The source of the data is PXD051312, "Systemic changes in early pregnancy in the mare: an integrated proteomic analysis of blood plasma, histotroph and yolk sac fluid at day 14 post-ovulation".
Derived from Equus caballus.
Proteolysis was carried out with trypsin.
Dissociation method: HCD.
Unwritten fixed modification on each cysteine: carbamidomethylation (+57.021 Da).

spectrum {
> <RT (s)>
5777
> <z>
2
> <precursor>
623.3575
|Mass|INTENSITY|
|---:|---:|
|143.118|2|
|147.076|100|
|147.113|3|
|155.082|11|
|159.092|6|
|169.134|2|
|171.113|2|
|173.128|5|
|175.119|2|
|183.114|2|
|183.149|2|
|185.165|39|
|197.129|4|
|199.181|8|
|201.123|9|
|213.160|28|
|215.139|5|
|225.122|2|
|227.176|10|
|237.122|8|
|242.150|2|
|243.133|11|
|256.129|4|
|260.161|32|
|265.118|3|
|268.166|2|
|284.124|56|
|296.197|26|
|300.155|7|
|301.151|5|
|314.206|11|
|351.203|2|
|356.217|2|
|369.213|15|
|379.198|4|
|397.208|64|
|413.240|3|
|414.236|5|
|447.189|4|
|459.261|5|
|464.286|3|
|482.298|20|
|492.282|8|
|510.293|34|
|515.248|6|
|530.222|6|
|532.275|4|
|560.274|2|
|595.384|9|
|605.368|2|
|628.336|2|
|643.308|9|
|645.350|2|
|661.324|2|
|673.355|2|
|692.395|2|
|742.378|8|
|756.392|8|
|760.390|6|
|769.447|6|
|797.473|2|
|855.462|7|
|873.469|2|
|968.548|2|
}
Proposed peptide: IVTYPGELLLQ 0.99
Modified residues: none
Molecular formula: C59H96N12O17
Calculated monoisotopic mass: 1244.7016 Da
Precursor mass error: -1.0 ppm
Cleavages seen: 7 of 10
Residues the ladder does not order: I1-V2, P5-E7
Annotation: {"147.08": "y1+", "155.08": "internal PG", "173.13": "internal VT-CO", "183.11": "internal VT-H2O", "185.17": "a2+", "199.18": "internal LL-CO", "201.12": "internal VT", "213.16": "b2+", "227.18": "internal LL", "237.12": "internal TY-CO", "242.15": "y2-H2O+", "243.13": "y2-NH3+", "260.16": "y2+", "265.12": "internal TY", "284.12": "internal PGE", "296.20": "b3-H2O+", "300.16": "internal GEL", "314.21": "b3+", "356.22": "y3-NH3+", "397.21": "internal PGEL", "413.24": "internal GELL", "447.19": "internal YPGE", "459.26": "b4-H2O+", "510.29": "internal PGELL", "742.38": "b7-H2O+", "760.39": "b7+", "769.45": "y7+", "855.46": "b8-H2O+", "873.47": "b8+", "968.55": "b9-H2O+"}